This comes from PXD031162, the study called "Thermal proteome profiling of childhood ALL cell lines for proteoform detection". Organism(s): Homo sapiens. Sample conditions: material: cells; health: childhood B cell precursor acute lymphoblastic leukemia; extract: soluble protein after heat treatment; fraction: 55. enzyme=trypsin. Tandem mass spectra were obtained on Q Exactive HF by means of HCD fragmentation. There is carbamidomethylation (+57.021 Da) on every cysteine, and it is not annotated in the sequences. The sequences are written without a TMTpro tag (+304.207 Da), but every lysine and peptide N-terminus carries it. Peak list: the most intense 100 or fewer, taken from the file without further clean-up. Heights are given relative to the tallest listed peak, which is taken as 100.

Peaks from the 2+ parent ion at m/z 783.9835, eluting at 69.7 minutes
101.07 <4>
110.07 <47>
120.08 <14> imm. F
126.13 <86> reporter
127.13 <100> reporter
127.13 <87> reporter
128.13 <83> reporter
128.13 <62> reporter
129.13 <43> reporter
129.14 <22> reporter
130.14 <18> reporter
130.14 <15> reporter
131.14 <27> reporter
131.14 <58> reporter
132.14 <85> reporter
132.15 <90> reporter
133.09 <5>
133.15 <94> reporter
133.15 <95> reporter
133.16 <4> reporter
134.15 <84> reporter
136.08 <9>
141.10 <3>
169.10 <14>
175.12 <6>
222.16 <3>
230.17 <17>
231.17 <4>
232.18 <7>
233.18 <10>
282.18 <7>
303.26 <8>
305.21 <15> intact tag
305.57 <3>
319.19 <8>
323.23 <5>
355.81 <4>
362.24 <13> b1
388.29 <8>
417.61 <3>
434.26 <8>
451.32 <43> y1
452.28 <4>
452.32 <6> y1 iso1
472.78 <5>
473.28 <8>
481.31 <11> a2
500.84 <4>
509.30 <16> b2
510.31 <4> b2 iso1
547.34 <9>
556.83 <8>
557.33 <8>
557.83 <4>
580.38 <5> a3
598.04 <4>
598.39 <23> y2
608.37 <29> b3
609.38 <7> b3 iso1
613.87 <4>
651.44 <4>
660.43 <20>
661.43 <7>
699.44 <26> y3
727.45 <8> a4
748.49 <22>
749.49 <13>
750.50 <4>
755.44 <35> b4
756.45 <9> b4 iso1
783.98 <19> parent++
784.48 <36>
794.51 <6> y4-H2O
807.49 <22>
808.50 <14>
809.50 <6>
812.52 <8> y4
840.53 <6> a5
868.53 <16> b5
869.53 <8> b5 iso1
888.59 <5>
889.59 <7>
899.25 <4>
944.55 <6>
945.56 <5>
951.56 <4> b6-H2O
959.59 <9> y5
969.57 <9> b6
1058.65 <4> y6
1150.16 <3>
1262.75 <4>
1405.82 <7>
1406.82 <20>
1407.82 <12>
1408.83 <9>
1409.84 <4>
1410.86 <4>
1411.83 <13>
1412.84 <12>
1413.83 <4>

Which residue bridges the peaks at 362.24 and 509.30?
Peak-to-peak difference 147.06; matches phenylalanine (F), residue mass 147.07.

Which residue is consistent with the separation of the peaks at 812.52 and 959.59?
Peak-to-peak difference 147.07; matches phenylalanine (F), residue mass 147.07.

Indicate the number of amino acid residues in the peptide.
The peptide is 8 residues long.

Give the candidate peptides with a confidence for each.
GFVFITFK 99%